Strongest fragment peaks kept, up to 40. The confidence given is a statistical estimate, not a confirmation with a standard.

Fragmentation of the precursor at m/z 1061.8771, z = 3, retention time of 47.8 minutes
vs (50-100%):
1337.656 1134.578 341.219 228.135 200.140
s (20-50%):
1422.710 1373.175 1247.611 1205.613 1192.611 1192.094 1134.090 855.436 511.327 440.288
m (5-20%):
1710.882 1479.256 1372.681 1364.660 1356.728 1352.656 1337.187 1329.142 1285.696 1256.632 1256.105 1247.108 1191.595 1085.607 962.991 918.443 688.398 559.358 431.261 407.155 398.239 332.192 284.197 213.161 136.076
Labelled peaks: 332.192 y3 +NAK; 431.261 y4 +V; 559.358 y5 +K; 688.398 y6 +E; 1085.607 y9 +HFL; 1285.696 y11 +AE; 1356.728 y12 +A; 1134.090 y19++; 1191.595 y20++ +D; 1372.681 y23++ +AYQ; 228.135 b2 +NI; 341.219 b3 +I; 440.288 b4 +V; 511.327 b5 +A; 1192.094 b20++; 1247.108 y21-NH3++; 200.140 a2; 213.161 IV internal; 284.197 IVA internal; 407.155 YQD internal; 136.076 imm(Y); 1373.175 y23++ isotope
Best candidate: NIIVAYQDFPVFQEYAAEHFLEKVNAK
Confidence: confident, 99%
Modified residues: none | Formula: C150H219N35O42 | Calculated monoisotopic mass: 3182.6077 Da | Matched intensity: 60% | Cleavages seen: 14 of 26 | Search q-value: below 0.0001 | From protein: beta-N-acetylhexosaminidase (Celly_0240, F0RH37) | Position in protein: 540-566 | Taxon: Cellulophaga lytica | Precursor neutral mass: 3182.609 Da

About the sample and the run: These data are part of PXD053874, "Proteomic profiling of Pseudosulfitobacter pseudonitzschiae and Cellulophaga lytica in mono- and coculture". The study's record names Cellulophaga lytica and Pseudosulfitobacter pseudonitzschiae. Sample details: material: cells from agar colonies; medium: RMAR agar (1.2% agar). The sample was digested using trypsin. Run on Orbitrap Exploris 480, fragmented with HCD.